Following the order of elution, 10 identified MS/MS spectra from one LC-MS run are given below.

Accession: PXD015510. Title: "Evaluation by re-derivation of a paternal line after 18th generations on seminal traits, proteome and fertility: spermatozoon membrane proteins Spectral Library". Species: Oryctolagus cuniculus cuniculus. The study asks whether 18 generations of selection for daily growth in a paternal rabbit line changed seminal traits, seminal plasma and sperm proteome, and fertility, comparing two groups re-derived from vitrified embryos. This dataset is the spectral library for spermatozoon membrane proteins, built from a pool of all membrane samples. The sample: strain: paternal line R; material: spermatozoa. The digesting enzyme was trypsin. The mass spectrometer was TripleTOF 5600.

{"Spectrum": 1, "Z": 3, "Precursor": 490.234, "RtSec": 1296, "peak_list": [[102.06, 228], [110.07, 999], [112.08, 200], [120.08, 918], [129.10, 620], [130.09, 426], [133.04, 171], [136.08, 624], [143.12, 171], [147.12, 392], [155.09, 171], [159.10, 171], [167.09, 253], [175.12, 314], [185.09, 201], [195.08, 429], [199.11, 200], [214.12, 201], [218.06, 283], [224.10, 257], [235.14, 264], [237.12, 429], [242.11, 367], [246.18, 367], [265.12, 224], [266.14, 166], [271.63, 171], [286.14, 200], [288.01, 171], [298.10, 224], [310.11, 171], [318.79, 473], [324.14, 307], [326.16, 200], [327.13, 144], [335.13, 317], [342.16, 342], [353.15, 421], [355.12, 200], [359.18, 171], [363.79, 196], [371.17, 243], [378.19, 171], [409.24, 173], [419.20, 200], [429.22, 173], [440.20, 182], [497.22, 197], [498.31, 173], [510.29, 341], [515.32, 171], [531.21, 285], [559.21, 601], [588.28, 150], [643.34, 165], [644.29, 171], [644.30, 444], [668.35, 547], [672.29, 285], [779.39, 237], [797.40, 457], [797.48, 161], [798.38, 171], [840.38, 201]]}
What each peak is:
110.07,immonium H
120.08,immonium F
129.10,y1-H2O
130.09,y1-NH3
133.04,immonium C(cam)
136.08,immonium Y
147.12,y1
246.18,y2
324.14,b3-H2O
342.16,b3
355.12,int. GHC(+57.02)
409.24,y3
510.29,y4
531.21,a5
559.21,b5
644.30,a6
668.35,y6
672.29,b6
779.39,y7-H2O
797.40,y7
Candidate: FGHC(+57.02)GIEGTTYVK (prob. 0.99)
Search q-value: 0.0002

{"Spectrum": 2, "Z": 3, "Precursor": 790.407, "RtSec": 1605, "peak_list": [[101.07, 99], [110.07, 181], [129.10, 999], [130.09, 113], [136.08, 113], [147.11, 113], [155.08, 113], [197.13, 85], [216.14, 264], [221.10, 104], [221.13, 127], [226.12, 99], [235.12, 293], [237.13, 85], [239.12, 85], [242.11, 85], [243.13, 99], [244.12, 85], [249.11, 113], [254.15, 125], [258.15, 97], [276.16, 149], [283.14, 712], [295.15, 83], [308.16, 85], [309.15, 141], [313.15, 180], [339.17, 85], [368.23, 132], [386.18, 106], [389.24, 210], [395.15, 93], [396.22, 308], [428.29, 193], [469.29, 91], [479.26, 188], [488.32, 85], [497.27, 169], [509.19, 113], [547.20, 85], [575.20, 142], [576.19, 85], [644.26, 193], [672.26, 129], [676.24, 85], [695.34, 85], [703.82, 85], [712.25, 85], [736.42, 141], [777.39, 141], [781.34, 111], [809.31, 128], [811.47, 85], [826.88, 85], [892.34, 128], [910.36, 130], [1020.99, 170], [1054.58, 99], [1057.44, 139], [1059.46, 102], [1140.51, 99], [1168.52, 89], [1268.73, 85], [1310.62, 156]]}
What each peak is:
101.07,immonium Q
110.07,immonium H
129.10,y1-H2O
136.08,immonium Y
147.11,y1
258.15,y2-H2O
276.16,y2
389.24,y3
736.42,y6
1020.99,y17 2+
1310.62,y10
Candidate: LSKPGQLTPHC(+57.02)NYHTFVLEK (prob. 0.90)
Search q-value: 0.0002

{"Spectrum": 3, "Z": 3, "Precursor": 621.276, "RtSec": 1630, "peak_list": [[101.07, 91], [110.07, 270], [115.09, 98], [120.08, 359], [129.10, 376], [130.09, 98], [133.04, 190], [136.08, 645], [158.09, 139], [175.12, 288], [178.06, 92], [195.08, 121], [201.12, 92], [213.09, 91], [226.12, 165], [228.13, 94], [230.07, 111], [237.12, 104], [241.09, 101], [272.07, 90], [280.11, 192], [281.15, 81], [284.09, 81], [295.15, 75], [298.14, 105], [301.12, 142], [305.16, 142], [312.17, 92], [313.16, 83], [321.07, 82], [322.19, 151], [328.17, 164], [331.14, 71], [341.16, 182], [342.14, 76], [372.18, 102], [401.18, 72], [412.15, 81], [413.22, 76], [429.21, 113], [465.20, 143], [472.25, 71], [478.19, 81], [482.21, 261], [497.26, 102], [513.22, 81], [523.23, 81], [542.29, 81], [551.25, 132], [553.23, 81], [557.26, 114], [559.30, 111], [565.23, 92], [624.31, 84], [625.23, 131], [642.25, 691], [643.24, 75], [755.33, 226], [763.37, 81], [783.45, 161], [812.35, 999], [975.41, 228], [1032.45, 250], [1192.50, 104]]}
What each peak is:
120.08,immonium F
133.04,immonium C(cam)
136.08,immonium Y
158.09,y1-NH3
175.12,y1
305.16,y2-NH3
322.19,y2
331.14,int. GLC(+57.02)
482.21,y3
542.29,b5
642.25,y4
755.33,y5
812.35,y6
975.41,y7
1032.45,y8
Candidate: LKDNAQC(+57.02)GYGLC(+57.02)C(+57.02)FR (prob. 0.99)
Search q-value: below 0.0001

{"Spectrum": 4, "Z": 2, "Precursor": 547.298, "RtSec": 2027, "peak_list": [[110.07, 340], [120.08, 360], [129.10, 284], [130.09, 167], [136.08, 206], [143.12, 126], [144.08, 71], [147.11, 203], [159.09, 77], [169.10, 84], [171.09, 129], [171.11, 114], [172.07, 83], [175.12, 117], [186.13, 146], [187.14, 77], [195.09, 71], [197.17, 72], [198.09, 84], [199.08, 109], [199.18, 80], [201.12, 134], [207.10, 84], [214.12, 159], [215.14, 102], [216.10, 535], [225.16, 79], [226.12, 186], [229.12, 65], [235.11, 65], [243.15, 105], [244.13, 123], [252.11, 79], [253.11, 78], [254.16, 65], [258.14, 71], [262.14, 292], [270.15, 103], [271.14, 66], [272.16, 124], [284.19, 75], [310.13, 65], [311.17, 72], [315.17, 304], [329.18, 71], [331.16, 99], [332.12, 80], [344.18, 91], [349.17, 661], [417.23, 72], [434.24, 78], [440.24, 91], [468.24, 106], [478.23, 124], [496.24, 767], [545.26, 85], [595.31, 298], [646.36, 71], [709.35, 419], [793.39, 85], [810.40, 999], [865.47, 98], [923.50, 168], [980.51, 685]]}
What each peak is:
120.08,immonium F
129.10,y1-H2O
130.09,y1-NH3
143.12,a2
147.11,y1
171.11,b2
198.09,int. TN-H2O
216.10,int. TN
235.11,int. FS
262.14,y2
272.16,int. GIT
284.19,b3
311.17,int. ITN-H2O
315.17,int. TNV
329.18,int. ITN
331.16,y3-H2O
349.17,y3
478.23,y4-H2O
496.24,y4
595.31,y5
709.35,y6
810.40,y7
923.50,y8
980.51,y9
Candidate: LGITNVFSDK (prob. 0.99)
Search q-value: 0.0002; Organism: Oryctolagus cuniculus

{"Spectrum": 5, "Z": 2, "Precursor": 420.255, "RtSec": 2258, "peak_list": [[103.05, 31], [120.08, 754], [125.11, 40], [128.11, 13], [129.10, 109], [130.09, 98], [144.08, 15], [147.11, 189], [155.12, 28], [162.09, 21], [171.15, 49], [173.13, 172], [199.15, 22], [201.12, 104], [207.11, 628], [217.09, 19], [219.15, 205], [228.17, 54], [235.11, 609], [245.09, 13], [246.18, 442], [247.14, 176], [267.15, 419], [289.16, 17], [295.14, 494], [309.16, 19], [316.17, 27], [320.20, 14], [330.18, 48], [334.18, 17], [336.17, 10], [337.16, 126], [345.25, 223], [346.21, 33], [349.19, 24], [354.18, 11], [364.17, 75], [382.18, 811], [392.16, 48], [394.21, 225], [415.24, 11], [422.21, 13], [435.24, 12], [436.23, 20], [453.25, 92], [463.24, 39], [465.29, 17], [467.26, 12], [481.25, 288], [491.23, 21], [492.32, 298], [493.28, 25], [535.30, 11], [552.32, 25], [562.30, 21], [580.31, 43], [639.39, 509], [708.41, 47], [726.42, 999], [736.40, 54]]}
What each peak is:
120.08,immonium F
129.10,y1-H2O
130.09,y1-NH3
147.11,y1
171.15,int. VV-CO
173.13,a2
199.15,int. VV
201.12,b2
207.11,int. SF-CO
219.15,int. FV-CO
228.17,y2-H2O
235.11,int. SF
246.18,y2
247.14,int. FV
267.15,int. FF-CO
295.14,int. FF
320.20,y5 2+
330.18,b3-H2O
345.25,y3
346.21,int. FVV
364.17,int. SFF-H2O
382.18,int. SFF
394.21,int. FFV
481.25,int. SFFV
492.32,y4
493.28,int. FFVV
639.39,y5
708.41,y6-H2O
726.42,y6
Candidate: LSFFVVK (prob. 0.99)
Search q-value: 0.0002; Organism: Oryctolagus cuniculus

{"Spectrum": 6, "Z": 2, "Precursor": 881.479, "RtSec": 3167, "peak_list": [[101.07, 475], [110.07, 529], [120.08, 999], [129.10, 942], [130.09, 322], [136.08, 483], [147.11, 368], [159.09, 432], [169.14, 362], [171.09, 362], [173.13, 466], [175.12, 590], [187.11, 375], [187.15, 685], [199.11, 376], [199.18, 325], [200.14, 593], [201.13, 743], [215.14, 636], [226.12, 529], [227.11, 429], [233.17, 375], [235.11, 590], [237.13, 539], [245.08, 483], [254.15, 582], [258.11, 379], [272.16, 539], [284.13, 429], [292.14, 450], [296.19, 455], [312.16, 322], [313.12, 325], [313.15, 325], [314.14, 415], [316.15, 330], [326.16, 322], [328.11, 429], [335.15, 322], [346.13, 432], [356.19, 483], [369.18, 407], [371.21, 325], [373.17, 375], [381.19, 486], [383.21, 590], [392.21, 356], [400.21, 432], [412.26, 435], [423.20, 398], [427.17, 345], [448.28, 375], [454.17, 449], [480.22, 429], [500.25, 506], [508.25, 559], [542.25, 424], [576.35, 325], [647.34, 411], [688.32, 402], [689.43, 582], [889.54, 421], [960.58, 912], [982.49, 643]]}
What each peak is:
101.07,immonium Q
129.10,y1-H2O
130.09,y1-NH3
187.15,a2
215.14,b2
448.28,y4
542.25,b5-H2O
689.43,y6
889.54,y8
960.58,y9
Candidate: TLTEDEIATVLQSTLK (prob. 0.90)
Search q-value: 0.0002; Organism: Oryctolagus cuniculus

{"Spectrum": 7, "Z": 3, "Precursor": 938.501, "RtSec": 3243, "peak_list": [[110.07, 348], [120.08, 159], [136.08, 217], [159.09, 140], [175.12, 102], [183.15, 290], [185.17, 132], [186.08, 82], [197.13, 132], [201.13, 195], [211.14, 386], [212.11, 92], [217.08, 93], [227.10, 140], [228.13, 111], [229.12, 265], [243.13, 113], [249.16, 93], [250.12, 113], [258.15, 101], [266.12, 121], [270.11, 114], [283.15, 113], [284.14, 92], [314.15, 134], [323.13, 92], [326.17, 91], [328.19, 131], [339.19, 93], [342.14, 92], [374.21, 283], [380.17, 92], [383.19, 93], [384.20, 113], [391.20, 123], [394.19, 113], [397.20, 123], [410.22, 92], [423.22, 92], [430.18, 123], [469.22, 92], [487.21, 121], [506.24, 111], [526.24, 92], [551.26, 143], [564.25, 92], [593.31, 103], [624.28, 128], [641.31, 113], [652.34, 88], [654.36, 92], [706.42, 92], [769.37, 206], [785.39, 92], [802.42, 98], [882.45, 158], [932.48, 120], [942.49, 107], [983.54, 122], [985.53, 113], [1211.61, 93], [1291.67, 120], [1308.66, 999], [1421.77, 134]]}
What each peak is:
110.07,immonium H
136.08,immonium Y
175.12,y1
201.13,a2
229.12,b2
266.12,int. GAH
326.17,int. PEV
328.19,b3
374.21,int. PLY
624.28,y5-NH3
641.31,y5
769.37,y7
882.45,y8
1211.61,y11
1308.66,y12
1421.77,y13
Candidate: LDVLNYTSIPLYLPEVTIGAHQSNR (prob. 0.90)
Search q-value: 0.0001; Organism: Oryctolagus cuniculus

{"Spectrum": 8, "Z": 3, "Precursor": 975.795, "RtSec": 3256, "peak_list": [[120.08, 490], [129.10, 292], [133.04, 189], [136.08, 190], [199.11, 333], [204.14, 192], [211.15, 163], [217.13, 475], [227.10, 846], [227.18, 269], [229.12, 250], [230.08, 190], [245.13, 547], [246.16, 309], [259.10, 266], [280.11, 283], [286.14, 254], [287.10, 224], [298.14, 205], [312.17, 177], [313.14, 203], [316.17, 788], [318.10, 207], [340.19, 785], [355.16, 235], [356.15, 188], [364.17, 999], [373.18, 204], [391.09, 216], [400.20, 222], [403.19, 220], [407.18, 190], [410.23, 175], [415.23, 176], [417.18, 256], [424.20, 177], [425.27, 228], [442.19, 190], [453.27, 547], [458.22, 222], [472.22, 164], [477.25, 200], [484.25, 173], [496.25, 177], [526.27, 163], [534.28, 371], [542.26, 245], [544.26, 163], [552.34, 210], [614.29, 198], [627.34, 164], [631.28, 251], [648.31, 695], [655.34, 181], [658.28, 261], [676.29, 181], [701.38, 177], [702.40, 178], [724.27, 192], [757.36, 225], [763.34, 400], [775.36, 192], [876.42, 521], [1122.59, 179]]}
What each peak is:
120.08,immonium F
129.10,y1-H2O
133.04,immonium C(cam)
204.14,y2
286.14,b3
287.10,int. DNG
316.17,int. PFA
318.10,int. SDD
340.19,int. PEL
355.16,b4-H2O
364.17,y3
373.18,b4
391.09,int. DDC(+57.02)
407.18,int. C(+57.02)FV
442.19,b5-H2O
453.27,int. PELL
477.25,y4
534.28,y5
542.26,int. PFAPE
552.34,int. PELLV
631.28,y6-NH3
648.31,y6
655.34,int. PFAPEL
757.36,b8-H2O
763.34,y7
775.36,b8
876.42,y8
Candidate: VADSSPFAPELLVSDDC(+57.02)FVLDNGLC(+57.02)GK (prob. 0.90)
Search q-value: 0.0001; Organism: Oryctolagus cuniculus

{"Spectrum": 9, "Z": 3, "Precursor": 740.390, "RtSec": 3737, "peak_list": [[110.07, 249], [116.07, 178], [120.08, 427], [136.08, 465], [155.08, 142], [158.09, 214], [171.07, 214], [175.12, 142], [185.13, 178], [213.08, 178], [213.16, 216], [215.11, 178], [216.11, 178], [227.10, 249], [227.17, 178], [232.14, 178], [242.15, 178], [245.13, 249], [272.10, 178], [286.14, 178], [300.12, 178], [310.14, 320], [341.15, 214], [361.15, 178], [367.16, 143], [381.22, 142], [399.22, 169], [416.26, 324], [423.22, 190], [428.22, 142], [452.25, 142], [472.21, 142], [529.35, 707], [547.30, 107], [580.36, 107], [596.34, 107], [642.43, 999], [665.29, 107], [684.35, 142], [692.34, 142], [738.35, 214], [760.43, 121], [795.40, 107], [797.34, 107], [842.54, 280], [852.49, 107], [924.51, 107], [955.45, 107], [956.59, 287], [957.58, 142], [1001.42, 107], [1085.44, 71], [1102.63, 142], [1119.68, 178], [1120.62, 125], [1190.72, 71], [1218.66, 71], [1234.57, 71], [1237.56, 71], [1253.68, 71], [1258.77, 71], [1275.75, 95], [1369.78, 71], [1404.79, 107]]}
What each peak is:
136.08,immonium Y
158.09,y1-NH3
171.07,b2-H2O
175.12,y1
232.14,y2
242.15,int. AIG
286.14,int. EGV
300.12,b3-H2O
399.22,int. IEGV
416.26,y4
472.21,b5
529.35,y5
642.43,y6
842.54,y8
956.59,y9
1001.42,b10
1102.63,y10-NH3
1275.75,y12
1404.79,y13
Candidate: STEGPETIEGVYNTVLLAIGR (prob. 0.99)
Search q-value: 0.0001; Organism: Oryctolagus cuniculus

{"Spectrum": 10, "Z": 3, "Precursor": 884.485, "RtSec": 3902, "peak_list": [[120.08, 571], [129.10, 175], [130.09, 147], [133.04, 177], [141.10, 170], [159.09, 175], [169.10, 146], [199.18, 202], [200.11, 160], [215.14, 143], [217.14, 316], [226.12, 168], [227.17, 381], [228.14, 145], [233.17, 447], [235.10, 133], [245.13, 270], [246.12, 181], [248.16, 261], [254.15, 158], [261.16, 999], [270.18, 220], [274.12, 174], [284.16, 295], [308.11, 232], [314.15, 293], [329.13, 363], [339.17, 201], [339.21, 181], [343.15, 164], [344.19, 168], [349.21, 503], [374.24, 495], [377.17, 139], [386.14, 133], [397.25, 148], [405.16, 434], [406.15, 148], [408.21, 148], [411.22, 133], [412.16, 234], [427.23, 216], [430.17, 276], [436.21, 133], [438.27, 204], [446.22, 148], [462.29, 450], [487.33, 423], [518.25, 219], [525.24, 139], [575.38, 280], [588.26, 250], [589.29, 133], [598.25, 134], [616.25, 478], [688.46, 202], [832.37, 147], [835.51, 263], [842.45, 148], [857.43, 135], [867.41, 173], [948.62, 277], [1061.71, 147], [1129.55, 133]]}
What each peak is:
120.08,immonium F
129.10,a2
130.09,y1-NH3
133.04,immonium C(cam)
159.09,immonium W
248.16,y2
270.18,b3
329.13,int. PAC(+57.02)
349.21,y3
374.24,int. LLF
405.16,int. PFC(+57.02)
430.17,int. PAC(+57.02)T
438.27,b5
462.29,y4
487.33,int. LLFL
575.38,y5
616.25,int. PAC(+57.02)TW
688.46,y6
948.62,y8
1061.71,y9
1129.55,b10
Candidate: VGLPAC(+57.02)TWPFC(+57.02)LSTLLFLLLTTK (prob. 0.90)
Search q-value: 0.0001; Organism: Oryctolagus cuniculus